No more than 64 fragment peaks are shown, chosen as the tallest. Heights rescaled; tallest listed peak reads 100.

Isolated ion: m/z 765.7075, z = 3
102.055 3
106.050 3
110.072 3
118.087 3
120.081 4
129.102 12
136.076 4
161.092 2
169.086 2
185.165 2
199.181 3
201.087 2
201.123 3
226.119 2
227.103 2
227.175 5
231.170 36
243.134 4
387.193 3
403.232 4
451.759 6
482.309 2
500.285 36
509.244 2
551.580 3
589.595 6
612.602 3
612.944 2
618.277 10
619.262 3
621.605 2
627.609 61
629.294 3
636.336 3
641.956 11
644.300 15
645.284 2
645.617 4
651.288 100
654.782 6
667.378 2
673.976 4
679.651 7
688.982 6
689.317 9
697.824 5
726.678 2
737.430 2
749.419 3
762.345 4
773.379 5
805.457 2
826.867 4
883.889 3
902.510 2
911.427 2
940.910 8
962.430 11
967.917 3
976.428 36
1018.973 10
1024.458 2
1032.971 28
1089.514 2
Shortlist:
  DLGRSDAREGAEHEEGGNAILV (confidence 0.90)
PTMs: none; Formula: C93H151N31O37; Precursor error: +5.2 ppm; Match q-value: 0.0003; Precursor neutral mass: 2294.101 Da
Matched peaks:
976.428 b19²⁺
231.170 y2
1032.971 b20²⁺
644.300 b6
689.317 b13-NH3²⁺
940.910 b18²⁺
697.824 b13²⁺
762.345 b14²⁺
826.867 b15²⁺
102.055 Imm-E
110.072 Imm-H
118.087 y1
883.889 b17²⁺
201.123 a2
629.294 b12²⁺
967.917 b19-NH3²⁺
1024.458 b20-NH3²⁺
1089.514 b21²⁺

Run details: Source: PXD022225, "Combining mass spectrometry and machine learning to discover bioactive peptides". This sample is of Mus musculus origin. The sample: material: brain; strain: C57BL/KS; genotype: Lepr db/+; health: lean control; time: age 15 weeks. Keep in mind that nobody digested this sample with a protease before measuring it. MS2 fragmentation method: HCD.